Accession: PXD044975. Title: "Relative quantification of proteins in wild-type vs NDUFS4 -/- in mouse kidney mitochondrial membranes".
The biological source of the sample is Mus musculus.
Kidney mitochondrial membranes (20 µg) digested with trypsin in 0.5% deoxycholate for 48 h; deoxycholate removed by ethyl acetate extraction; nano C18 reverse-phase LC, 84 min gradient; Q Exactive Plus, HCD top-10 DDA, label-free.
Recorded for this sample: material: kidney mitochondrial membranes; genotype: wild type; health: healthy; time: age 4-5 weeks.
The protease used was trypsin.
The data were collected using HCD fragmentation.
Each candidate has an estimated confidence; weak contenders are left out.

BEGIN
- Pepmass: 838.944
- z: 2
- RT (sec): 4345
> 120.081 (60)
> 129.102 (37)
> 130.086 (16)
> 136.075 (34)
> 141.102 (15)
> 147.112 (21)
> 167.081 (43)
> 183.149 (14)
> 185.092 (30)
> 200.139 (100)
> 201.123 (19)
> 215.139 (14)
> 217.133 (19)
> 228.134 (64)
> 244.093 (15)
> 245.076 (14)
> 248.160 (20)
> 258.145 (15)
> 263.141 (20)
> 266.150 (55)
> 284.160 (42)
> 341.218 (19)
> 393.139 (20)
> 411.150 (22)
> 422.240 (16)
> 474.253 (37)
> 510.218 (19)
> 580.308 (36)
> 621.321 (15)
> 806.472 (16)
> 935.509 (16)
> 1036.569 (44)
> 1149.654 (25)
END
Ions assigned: Imm-F (120.081); y1-H2O (129.102); y1-NH3 (130.086); y1 (147.112); b2 (245.076); y2-NH3 (258.145); internal PSV-H2O (266.150); internal PSV (284.160); b4-H2O (411.150); y3 (422.240); b5-H2O (510.218); y5 (580.308); y7 (806.472); y8 (935.509); y9 (1036.569); y10 (1149.654)
First choice: EDPSVITEILSAFQK
Certainty: confident, 99%
Molecular formula: C75H121N17O26
Calculated monoisotopic mass: 1675.8669 Da
Cleavages seen: 8 of 14
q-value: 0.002
Species: Mus musculus
Precursor neutral mass: 1675.873 Da
Residues the ladder does not order: E1-D2, P3-V5, S11-A12, F13-Q14